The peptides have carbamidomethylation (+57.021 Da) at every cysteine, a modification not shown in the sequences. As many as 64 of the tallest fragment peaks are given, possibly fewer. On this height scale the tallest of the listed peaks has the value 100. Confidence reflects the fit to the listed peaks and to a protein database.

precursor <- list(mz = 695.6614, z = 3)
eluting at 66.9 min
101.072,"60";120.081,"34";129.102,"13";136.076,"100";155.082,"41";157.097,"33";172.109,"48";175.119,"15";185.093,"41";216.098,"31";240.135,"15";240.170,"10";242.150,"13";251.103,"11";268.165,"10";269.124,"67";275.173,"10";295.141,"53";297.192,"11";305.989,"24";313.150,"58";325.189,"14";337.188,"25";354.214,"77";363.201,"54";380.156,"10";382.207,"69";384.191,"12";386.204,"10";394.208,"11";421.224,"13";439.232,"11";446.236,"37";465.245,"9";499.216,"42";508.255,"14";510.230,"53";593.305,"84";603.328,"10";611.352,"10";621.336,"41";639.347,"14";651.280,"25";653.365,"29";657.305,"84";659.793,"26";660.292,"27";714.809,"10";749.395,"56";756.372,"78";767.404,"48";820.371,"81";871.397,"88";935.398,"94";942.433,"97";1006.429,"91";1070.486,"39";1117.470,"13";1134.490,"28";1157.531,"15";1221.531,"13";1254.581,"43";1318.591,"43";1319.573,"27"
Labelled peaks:
175.119	y(1)
363.201	y(3)
510.230	y(4)
657.305	y(5)
820.371	y(6)
935.398	y(7)
1006.429	y(8)
1134.490	y(9)
1221.531	y(10)
1318.591	y(11)
659.793	y(11)^2
269.124	b(4)
382.207	b(5)
439.232	b(6)
639.347	b(8)
767.404	b(9)
446.236	y(4)-CH4SO
593.305	y(5)-CH4SO
756.372	y(6)-CH4SO
871.397	y(7)-CH4SO
942.433	y(8)-CH4SO
1070.486	y(9)-CH4SO
1117.470	y(9)-NH3
1157.531	y(10)-CH4SO
1254.581	y(11)-CH4SO
651.280	y(11)-NH3^2
714.809	y(12)-H2O^2
421.224	b(6)-H2O
508.255	b(7)-H2O
621.336	b(8)-H2O
749.395	b(9)-H2O
354.214	a(5)
611.352	a(8)
155.082	internal GP
157.097	internal PS-CO
185.093	internal PS
216.098	internal SQ
242.150	internal IQ
268.165	internal PGL
295.141	internal QPS-H2O
313.150	internal QPS
325.189	internal GPGL
384.191	internal PSQA
386.204	internal GSIQ
499.216	internal PSQAD
101.072	immonium Q
120.081	immonium F
136.076	immonium Y
660.292	y(11)^2 isotope
Plausible peptides:
1) GGPGLGSIQPSQADYFM[Oxidation]STR [0.99]
Modifications: oxidation on M17
Molecular formula: C89H137N25O31S
Mass error: -0.4 ppm
Backbone bonds with an ion: 14 of 19
Measured neutral mass: 2083.962 Da

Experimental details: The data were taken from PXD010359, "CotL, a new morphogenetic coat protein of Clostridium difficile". Species of origin: Clostridioides difficile 630. Recorded for this sample: strain: 630; material: spores; extract: total spore proteins, urea 8 M. The digest was prepared with trypsin. Acquired on Q Exactive HF with HCD.